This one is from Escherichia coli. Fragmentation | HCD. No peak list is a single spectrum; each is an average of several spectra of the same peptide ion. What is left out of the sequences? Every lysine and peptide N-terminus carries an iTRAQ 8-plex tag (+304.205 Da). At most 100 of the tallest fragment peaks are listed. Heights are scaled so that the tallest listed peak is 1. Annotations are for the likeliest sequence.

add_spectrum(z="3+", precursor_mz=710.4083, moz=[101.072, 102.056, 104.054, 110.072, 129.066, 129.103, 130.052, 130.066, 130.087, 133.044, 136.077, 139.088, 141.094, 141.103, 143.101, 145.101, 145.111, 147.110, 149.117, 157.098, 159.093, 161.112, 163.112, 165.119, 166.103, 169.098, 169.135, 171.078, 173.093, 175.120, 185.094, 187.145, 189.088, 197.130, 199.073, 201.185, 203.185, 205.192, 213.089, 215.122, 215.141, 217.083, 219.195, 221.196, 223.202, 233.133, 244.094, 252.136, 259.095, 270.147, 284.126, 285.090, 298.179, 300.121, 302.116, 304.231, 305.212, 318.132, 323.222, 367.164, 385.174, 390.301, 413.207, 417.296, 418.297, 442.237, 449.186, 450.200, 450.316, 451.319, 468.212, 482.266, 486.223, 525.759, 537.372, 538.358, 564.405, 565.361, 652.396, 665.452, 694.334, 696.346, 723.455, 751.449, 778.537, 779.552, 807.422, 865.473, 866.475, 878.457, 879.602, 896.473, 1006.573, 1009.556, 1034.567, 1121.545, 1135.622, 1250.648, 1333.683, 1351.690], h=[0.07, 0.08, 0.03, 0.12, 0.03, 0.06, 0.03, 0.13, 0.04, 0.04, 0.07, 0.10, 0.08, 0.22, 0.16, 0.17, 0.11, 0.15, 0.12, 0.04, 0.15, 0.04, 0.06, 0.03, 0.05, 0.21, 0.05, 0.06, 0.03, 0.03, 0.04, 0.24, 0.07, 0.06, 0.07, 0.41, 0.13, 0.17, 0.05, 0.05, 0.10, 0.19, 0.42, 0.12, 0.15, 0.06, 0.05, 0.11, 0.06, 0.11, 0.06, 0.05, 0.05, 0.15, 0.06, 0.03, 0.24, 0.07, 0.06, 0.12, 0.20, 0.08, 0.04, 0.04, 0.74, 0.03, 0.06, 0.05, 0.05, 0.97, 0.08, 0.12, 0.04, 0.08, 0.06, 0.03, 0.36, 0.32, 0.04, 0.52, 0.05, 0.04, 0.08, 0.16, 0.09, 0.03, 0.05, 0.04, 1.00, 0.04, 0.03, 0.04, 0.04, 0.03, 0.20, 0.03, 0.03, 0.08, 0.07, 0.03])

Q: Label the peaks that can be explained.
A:
  451.32 y1 +K
  564.41 y2 +I
  665.45 y3 +T
  778.54 y4 +L
  418.30 b1 +I
  751.45 b3 +FW
  866.48 b4 +D
  1034.57 b6 +PA
  1135.62 b7 +T
  1250.65 b8 +D
  1351.69 b9 +T
  1333.68 b9-H2O
  390.30 a1
  537.37 a2
  723.46 a3
  1006.57 a6
  141.10 int PA-CO
  145.10 int AT-CO
  169.10 int PA
  173.09 int AT
  185.09 int DP-CO
  187.15 int TL-CO
  189.09 int TD-CO
  197.13 int TL-H2O
  199.07 int TD-H2O
  213.09 int DP
  215.14 int TL
  217.08 int TD
  252.14 int PAT-H2O
  270.15 int PAT
  284.13 int DPA
  300.12 int TDT-H2O
  302.12 int WD
  318.13 int TDT
  385.17 int DPAT
  449.19 int FWD
  486.22 int PATDT
  159.09 immonium W
  305.21 cleaved tag
  779.55 y4 M+1

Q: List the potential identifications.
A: IFWDPATDTLTIK, almost certain

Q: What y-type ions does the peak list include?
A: y1, y2, y3 and y4.